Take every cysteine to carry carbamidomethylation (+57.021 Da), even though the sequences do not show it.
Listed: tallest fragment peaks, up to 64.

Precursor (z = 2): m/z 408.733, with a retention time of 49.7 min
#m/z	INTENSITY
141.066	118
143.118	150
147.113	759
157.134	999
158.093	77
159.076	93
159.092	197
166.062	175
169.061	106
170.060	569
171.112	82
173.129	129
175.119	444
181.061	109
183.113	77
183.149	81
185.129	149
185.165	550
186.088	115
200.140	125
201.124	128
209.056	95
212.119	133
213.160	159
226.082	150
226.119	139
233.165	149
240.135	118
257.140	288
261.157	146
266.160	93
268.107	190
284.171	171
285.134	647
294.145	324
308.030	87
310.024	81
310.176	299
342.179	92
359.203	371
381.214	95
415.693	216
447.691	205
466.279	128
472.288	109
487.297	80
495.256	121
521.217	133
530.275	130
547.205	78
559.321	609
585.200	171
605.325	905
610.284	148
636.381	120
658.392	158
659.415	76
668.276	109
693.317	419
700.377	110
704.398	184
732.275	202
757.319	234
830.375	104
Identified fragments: 175.119 y1, 359.203 y3, 472.288 y4, 559.321 y5, 658.392 y6, 159.076 b2, 158.093 y1-NH3, 342.179 y3-NH3, 141.066 b2-H2O, 240.135 b3-H2O
Peptide: GTVSLPSR (0.99)
Explained intensity: 16%; Bond coverage: 5 of 7; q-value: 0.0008; Protein match: COX15 homolog, cytochrome c oxidase assembly protein (Yeast), isoform CRA_a (Cox15, A6JHD6); Location: 60-67; Protein's organism: Rattus norvegicus; Precursor neutral mass: 815.451 Da; Order not fixed by the main ion series: G1-T2, P6-S7
Likely co-fragmented peptide: ALFHM[Oxidation]DNAYK, 3+, precursor 409.19. Ions: 147.113 y1, 185.129 b2, 310.176 y2, 381.214 y3, 495.256 y4, 610.284 y5, 757.319 y6

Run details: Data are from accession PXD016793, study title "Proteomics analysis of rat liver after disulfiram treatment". The biological source of the sample is Rattus norvegicus. Experimental condition: strain: Sprague-Dawley; material: liver; treatment: none (standard diet alone); dose: 0 mg/kg body weight; medium: standard diet; time: 12 weeks. Enzyme used for proteolysis: trypsin. Mass spectrometer Q Exactive, fragmentation HCD.